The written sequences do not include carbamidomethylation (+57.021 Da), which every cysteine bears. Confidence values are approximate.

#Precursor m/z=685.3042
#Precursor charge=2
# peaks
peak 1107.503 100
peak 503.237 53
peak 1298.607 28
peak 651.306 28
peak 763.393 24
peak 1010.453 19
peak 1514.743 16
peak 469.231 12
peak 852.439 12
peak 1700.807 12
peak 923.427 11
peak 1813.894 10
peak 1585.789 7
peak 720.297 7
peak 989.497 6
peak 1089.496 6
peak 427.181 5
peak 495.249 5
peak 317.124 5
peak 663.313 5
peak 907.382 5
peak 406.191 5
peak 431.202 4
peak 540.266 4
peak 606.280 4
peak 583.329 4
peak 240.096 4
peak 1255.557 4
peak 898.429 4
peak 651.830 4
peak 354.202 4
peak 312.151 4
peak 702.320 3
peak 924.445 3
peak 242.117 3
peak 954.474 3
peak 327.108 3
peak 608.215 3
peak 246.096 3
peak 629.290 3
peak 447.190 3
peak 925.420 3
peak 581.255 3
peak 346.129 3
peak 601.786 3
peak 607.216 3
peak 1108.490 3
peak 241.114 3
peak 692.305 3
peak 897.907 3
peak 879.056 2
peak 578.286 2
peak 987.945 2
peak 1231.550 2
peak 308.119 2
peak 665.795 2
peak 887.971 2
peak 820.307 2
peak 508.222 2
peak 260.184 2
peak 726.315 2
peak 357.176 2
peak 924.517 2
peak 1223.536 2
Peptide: FDPSCLFPACR, probability 0.99
Modifications: only the fixed ones
Precursor error: -1.2 ppm
Explained intensity: 46%
Backbone bonds with an ion: 7 of 10
Residues the ladder does not order: F1-D2, A9-R11
Marked peaks: y9 1107.503, y4 503.237, y6 763.393, y8 1010.453, y7 923.427, b6 720.297, y9-H2O 1089.496, y3 406.191, b4 447.190, b5 607.216, a6 692.305, int(SCLF) 508.222

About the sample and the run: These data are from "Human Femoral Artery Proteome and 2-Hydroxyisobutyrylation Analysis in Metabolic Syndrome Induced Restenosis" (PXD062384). This one is from Homo sapiens. Proteolysis was carried out with trypsin. Acquisition instrument: timsTOF Pro. Fragments with a clear isotope pattern were recalculated as singly charged ions.